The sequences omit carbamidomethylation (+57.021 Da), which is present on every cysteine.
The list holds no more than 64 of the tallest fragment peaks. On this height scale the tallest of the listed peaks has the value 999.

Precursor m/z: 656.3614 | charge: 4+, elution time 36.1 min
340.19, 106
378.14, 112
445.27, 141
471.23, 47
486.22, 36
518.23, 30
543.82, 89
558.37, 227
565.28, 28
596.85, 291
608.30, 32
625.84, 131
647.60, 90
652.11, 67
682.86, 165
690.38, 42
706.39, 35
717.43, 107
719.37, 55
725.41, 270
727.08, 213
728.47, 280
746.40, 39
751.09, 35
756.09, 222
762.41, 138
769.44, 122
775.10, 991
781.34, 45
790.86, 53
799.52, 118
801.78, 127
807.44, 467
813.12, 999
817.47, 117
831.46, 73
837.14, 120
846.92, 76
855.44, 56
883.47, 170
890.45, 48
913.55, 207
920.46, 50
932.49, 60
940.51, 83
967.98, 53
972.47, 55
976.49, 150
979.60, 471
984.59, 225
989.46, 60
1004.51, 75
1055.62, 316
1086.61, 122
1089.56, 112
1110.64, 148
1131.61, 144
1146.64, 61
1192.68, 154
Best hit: GGANGSLRFEAELKHAANAGLLNALK
P(correct): 99%
PTMs: none | Elemental formula: C114H188N36O35 | Mass error: +4.8 ppm | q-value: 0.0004
Matched peaks: 813.12 y23³⁺; 775.10 y22³⁺; 1055.62 y11; 596.85 y12²⁺; 728.47 y7; 558.37 y5; 984.59 y10; 756.09 y21³⁺; 727.08 y20³⁺; 913.55 y9; 1192.68 y12; 976.49 b20²⁺; 799.52 y8; 817.47 y16²⁺; 1089.56 b22²⁺; 717.43 y14²⁺; 846.92 b17-NH3²⁺; 652.11 precursor-NH3⁴⁺; 989.46 b10; 855.44 b17²⁺; 972.47 b10-NH3; 967.98 b20-NH3²⁺

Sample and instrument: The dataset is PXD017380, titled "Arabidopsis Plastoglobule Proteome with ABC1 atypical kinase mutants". Organism of origin: Arabidopsis thaliana. The sample: strain: Col-0; time: 2.5 weeks growth; medium: soil, 16 hour photoperiod. Protease: trypsin. Instrument of acquisition: Q Exactive.